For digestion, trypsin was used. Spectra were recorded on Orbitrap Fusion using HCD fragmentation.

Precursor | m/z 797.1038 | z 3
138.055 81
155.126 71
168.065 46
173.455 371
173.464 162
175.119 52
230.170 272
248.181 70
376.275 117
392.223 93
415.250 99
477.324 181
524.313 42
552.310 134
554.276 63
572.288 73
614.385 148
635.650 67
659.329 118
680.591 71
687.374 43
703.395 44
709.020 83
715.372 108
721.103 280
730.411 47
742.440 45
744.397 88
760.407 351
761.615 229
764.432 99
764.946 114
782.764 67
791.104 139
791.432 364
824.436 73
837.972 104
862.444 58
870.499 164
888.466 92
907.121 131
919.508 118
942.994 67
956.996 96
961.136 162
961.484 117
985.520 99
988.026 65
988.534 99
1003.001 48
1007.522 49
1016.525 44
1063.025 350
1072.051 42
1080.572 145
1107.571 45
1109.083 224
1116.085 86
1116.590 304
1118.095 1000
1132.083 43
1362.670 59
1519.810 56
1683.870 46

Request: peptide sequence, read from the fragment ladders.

The precursor's neutral mass is 2388.290 Da, given m/z 797.1038 and charge 3+.

The y ions, taken from the C-terminus, build up from water plus a proton (19.018):
y1 376.275: +357.257 = K(+229.16)
y2 477.324: +101.049 = T
y3 614.385: +137.061 = H
y4 742.440: +128.055 = Q
y5 870.499: +128.059 = Q
y6 985.520: +115.021 = D
What is left from the last y ion to MH+: 1403.78 = residues not identified by this step

b ions read from the N-terminal end; the starting point is a proton (1.007):
b2 415.250: +414.243 = tentatively A + N, or G + Q, after taking off the terminal +229.16, order unknown
b3 552.310: +137.060 = H
b4 715.372: +163.062 = Y
b5 862.444: +147.072 = F
b(n) 1519.810: +657.366 = residues not identified by this step

The complement of y 985.520 lies 542.34 from b 862.444: residues not identified by this step

Sequence with mass gaps: {414.243}HYF{542.34}DQQHTK[TMT6plex].

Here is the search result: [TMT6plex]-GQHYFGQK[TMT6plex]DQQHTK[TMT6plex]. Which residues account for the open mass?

- [TMT6plex]-GQ: calculated 414.243, observed 414.243
- GQK[TMT6plex]: calculated 542.338, observed 542.34
Total: 2388.291 Da calculated, 2388.290 Da from the precursor.

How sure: 99%
Fragment ions: 230.170 = tag ion | 376.275 = y1 | 415.250 = b2 | 477.324 = y2 | 524.313 = a3 | 552.310 = b3 | 614.385 = y3 | 687.374 = a4 | 715.372 = b4 | 742.440 = y4 | 760.407 = b9²⁺ | 764.432 = y9²⁺ | 791.104 = parent-H2O³⁺ | 791.432 = parent-NH3³⁺ | 824.436 = b10²⁺ | 837.972 = y10²⁺ | 862.444 = b5 | 870.499 = y5 | 888.466 = b11²⁺ | 919.508 = y11²⁺ | 956.996 = b12²⁺ | 985.520 = y6 | 988.026 = y12²⁺ | 988.534 = y12²⁺ isotope | 1007.522 = b13²⁺ | 1519.810 = b9